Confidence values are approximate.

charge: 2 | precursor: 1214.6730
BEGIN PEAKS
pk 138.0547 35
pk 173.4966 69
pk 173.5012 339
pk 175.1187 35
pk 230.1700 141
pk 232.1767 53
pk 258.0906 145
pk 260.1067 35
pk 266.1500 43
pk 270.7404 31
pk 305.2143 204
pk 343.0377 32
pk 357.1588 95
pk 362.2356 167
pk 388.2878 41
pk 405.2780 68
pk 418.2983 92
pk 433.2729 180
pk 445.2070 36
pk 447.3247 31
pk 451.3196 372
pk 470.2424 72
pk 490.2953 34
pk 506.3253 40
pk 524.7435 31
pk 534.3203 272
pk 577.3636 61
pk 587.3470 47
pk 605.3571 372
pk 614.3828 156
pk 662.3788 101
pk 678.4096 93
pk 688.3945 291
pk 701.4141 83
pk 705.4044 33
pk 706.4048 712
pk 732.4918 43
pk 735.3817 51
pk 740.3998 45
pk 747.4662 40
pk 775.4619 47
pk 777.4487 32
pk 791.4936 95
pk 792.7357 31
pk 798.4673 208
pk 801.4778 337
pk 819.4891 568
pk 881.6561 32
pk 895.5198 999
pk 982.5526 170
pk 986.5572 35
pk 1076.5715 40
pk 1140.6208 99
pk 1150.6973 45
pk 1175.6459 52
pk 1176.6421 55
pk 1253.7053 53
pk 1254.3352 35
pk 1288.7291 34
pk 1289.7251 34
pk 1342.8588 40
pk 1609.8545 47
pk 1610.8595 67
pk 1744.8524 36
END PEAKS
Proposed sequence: (+304.21)-GATATLPC(+57.02)VLGTSPPSYK(+304.21)
Estimated probability: 99%
Formula: C96[13C]14H180N22[15N]4O32S; Precursor error: -0.6 ppm; Share of listed intensity explained: 79%; Bonds covered: 15 of 17; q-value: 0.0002; Taxon: Rattus norvegicus; Measured neutral mass: 2427.331 Da; Residues the ladder does not order: P7-C8, G11-T12
Identified fragments: 451.32 [y1+]; 614.38 [y2+]; 701.41 [y3+]; 798.47 [y4+]; 895.52 [y5+]; 982.55 [y6+]; 1140.62 [y8+]; 1253.71 [y9+]; 1609.85 [y12+]; 362.24 [b1+]; 433.27 [b2+]; 534.32 [b3+]; 605.36 [b4+]; 706.40 [b5+]; 819.49 [b6+]; 1076.57 [b8+]; 1175.65 [b9+]; 1288.73 [b10+]; 587.35 [b4-H2O+]; 688.39 [b5-H2O+]; 801.48 [b6-H2O+]; 405.28 [a2+]; 506.33 [a3+]; 577.36 [a4+]; 678.41 [a5+]; 791.49 [a6+]; 258.09 [internal PC(+57.02)]; 260.11 [internal C(+57.02)V]; 357.16 [internal PC(+57.02)V]; 445.21 [internal PPSY]; 470.24 [internal LPC(+57.02)V]; 305.21 [whole tag]; 1176.64 [b9+ isotope]; 1289.73 [b10+ isotope]; 1610.86 [y12+ isotope]

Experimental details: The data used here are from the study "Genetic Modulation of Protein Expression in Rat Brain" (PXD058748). The sample is from Rattus norvegicus. Recorded for this sample: material: whole brain. Cleavage enzyme: trypsin. Mass spectrometer Orbitrap Fusion, fragmentation HCD.